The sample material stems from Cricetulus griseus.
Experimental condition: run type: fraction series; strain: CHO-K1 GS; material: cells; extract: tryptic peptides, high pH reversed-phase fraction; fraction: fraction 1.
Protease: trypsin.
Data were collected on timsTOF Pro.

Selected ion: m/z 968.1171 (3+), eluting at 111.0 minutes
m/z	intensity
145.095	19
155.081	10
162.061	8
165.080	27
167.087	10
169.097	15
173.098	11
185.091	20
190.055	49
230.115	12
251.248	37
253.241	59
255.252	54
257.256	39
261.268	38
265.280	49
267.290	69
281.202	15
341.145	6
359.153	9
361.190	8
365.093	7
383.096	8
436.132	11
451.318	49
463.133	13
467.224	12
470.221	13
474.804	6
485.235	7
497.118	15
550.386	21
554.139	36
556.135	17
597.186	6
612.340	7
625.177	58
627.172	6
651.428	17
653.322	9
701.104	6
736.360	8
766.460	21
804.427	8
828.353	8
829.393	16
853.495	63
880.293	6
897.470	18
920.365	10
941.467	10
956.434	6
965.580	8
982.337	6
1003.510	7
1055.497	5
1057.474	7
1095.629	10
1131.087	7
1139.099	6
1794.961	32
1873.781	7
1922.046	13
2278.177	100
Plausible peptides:
* (ac)-M(ox)M(ox)C(cam)GAPSATQPATAETQEISDTVK(tmtpro) [firm]
Formula: C112[13C]7H197N29[15N]2O46S3
Calculated mass: 2901.3367 Da
Backbone bonds with an ion: 13 of 23
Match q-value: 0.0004
Protein match: Cystatin-B (Cstb, G3IKQ6)
Location: 1-24
Labelled peaks:
162.061  a1
190.055  b1
341.145  internal-ETQ-H2O
359.153  internal-ETQ
365.093  internal-M(ox)C(cam)G
436.132  internal-M(ox)C(cam)GA
451.318  y1
470.221  internal-PATAE
485.235  internal-PSATQ
497.118  b3
550.386  y2
554.139  b4
612.340  y8++
625.177  b5
651.428  y3
766.460  y4
804.427  y12-H2O++
853.495  y5
880.293  b8
897.470  y14++
1003.510  y16-NH3++
1095.629  y7
1131.087  y19-NH3++
2278.177  y19